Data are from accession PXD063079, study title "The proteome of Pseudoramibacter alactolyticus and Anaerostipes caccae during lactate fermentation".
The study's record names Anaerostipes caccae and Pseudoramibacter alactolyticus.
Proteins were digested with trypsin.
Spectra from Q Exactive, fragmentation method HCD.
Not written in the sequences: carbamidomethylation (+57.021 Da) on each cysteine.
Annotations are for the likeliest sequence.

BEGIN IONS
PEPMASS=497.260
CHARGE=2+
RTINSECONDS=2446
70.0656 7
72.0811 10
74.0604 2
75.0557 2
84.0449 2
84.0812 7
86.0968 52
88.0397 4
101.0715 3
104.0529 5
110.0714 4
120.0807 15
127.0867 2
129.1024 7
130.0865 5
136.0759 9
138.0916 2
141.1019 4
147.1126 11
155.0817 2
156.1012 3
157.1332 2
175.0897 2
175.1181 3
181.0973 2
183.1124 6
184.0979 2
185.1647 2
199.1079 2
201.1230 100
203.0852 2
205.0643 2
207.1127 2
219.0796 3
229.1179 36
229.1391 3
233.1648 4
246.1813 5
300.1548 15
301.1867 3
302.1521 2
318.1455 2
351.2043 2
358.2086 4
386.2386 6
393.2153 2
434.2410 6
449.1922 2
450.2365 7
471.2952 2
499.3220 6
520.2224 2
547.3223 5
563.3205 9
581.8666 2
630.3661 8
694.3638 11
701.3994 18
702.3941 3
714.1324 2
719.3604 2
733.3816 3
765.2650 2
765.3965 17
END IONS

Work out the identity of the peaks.
147.1126: y1, 246.1813: y2, 393.2153: y3, 450.2365: y4, 563.3205: y5, 694.3638: y6, 765.3965: y7, 229.1179: b2, 300.1548: b3, 129.1024: y1-H2O, 130.0865: y1-NH3, 386.2386: y4-CH4SO, 499.3220: y5-CH4SO, 630.3661: y6-CH4SO, 701.3994: y7-CH4SO, 88.0397: a1, 201.1230: a2, 175.0897: internal AM-CO, 203.0852: internal AM, 205.0643: internal GM[+15.9949], 302.1521: internal MLG, 318.1455: internal LGM[+15.9949], 72.0811: imm. V, 84.0812: imm. K-NH3, 86.0968: imm. L/I, 104.0529: imm. M

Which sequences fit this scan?
DLAMLGM[+15.9949]VK (probable)

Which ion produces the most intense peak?
m/z 201.1230 is a2: the first 2 residues (DL), charge 1+, minus CO.